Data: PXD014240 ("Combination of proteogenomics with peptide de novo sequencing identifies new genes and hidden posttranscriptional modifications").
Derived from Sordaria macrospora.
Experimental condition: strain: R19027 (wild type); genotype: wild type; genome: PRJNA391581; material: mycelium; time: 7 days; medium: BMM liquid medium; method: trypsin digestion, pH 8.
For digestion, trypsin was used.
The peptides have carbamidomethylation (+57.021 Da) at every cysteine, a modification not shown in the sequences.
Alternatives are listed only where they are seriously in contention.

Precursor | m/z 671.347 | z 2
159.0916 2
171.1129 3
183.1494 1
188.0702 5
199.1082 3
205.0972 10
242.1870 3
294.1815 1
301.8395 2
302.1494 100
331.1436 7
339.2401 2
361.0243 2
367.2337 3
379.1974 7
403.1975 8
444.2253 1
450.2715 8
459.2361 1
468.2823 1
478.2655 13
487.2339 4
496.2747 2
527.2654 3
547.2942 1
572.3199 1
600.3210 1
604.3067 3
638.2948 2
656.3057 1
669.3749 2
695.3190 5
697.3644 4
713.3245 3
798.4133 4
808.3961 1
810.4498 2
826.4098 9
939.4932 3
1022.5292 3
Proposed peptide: EPIGVCGLITPW (99%)
Elemental formula: C62H96N14O17S | Monoisotopic mass: 1340.6799 Da | Matched intensity: 82% | Cleavages seen: 7 of 11 | Species: Sordaria macrospora | Precursor neutral mass: 1340.679 Da | Termini: one end was not made by the enzyme
Ions assigned: 205.10 = y1; 302.15 = y2; 403.20 = y3; 496.27 = b5; 656.31 = b6; 713.32 = b7; 826.41 = b8; 939.49 = b9; 379.20 = b4-H2O; 478.27 = b5-H2O; 638.29 = b6-H2O; 695.32 = b7-H2O; 808.40 = b8-H2O; 1022.53 = b10-H2O; 199.11 = a2; 468.28 = a5; 798.41 = a8; 171.11 = int IG; 331.14 = int CGL; 367.23 = int PIGV; 444.23 = int CGLI; 527.27 = int PIGVC; 159.09 = immonium W